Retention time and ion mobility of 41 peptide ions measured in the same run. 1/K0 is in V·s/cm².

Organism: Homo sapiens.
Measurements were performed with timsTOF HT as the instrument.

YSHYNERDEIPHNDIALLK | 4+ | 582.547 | 39.2 min | 0.920
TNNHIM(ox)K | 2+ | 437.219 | 0.5 min | 0.773
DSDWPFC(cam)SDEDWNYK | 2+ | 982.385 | 51.0 min | 1.150
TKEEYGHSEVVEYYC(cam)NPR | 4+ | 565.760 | 27.4 min | 0.876
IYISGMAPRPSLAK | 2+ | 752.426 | 42.6 min | 1.100
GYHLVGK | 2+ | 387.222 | 12.5 min | 0.756
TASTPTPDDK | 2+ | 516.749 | 7.1 min | 0.824
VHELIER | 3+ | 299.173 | 13.8 min | 0.667
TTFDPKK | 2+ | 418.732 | 7.6 min | 0.771
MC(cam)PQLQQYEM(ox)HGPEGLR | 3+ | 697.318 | 39.2 min | 0.917
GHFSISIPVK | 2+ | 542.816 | 45.6 min | 0.886
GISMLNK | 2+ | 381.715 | 23.6 min | 0.726
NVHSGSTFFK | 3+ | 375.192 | 20.8 min | 0.726
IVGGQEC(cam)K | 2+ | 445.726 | 6.2 min | 0.795
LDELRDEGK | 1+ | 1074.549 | 10.5 min | 1.209
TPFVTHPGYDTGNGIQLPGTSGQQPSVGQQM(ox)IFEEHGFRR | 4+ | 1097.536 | 47.9 min | 1.159
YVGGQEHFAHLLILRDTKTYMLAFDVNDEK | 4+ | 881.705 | 50.5 min | 1.044
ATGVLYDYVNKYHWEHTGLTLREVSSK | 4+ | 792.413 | 48.0 min | 1.003
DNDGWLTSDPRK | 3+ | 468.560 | 29.6 min | 0.771
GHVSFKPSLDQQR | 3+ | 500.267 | 22.1 min | 0.840
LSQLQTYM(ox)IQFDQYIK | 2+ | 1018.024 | 51.2 min | 1.209
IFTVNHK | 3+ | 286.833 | 13.7 min | 0.625
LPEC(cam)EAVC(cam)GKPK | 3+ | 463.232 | 16.6 min | 0.770
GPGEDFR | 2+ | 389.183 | 11.9 min | 0.735
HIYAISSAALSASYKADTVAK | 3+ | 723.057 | 44.7 min | 1.067
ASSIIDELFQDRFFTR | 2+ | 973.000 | 51.9 min | 1.183
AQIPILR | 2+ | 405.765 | 41.1 min | 0.775
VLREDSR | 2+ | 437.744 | 5.3 min | 0.808
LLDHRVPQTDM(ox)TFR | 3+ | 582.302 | 28.8 min | 0.821
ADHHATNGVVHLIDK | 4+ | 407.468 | 22.6 min | 0.740
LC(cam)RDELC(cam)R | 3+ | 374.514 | 11.6 min | 0.718
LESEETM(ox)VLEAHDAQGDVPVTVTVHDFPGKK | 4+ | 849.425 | 46.4 min | 1.070
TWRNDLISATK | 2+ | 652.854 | 33.9 min | 0.946
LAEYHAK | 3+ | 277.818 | 6.5 min | 0.660
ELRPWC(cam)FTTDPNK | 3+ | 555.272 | 46.2 min | 0.812
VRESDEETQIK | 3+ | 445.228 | 8.7 min | 0.745
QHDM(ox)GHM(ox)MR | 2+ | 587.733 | 0.2 min | 0.861
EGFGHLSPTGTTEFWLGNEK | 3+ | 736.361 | 49.9 min | 0.935
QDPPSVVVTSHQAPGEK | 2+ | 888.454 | 24.7 min | 1.087
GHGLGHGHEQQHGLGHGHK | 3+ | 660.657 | 3.7 min | 0.873
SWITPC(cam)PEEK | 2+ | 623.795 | 37.0 min | 0.904